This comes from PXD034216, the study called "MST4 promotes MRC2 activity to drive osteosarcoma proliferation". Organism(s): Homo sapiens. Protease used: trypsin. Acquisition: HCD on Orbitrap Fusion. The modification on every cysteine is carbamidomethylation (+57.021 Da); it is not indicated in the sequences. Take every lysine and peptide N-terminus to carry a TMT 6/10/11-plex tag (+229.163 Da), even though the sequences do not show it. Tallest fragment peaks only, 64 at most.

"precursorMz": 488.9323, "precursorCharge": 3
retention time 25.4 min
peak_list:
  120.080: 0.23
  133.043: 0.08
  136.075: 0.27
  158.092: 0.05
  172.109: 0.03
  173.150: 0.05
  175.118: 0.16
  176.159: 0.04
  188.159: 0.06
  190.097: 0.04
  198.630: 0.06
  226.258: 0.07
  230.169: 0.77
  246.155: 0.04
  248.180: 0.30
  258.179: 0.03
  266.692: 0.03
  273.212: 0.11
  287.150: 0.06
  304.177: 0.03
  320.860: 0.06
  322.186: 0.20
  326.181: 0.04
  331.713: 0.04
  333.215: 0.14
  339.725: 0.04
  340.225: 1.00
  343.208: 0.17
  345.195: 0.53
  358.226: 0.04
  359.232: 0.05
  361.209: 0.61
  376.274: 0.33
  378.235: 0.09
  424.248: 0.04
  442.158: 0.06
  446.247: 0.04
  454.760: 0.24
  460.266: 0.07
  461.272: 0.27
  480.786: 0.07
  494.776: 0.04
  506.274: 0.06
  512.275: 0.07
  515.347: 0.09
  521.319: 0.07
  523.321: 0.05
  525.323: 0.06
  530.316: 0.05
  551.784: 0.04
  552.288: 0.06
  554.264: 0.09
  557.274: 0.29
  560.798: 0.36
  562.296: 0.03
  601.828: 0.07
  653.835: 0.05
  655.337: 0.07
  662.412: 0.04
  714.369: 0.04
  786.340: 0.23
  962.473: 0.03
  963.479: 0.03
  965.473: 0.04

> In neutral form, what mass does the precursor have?
1463.775 Da, the result of (m/z minus 1.00728) times 3.

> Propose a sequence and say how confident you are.
DPN(deam)NDFRK (prob. 99%)

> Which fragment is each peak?
376.27 -> y1, 266.69 -> y2++, 340.23 -> y3++, 454.76 -> y5++, 512.28 -> y6++, 560.80 -> y7++, 345.20 -> b1, 557.27 -> b3, 786.34 -> b5, 515.35 -> y2-NH3, 258.18 -> y2-NH3++, 662.41 -> y3-NH3, 331.71 -> y3-NH3++, 446.25 -> y5-NH3++, 552.29 -> y7-NH3++, 304.18 -> internal-FR, 442.16 -> internal-PN(deam)ND, 120.08 -> imm. F, 230.17 -> intact tag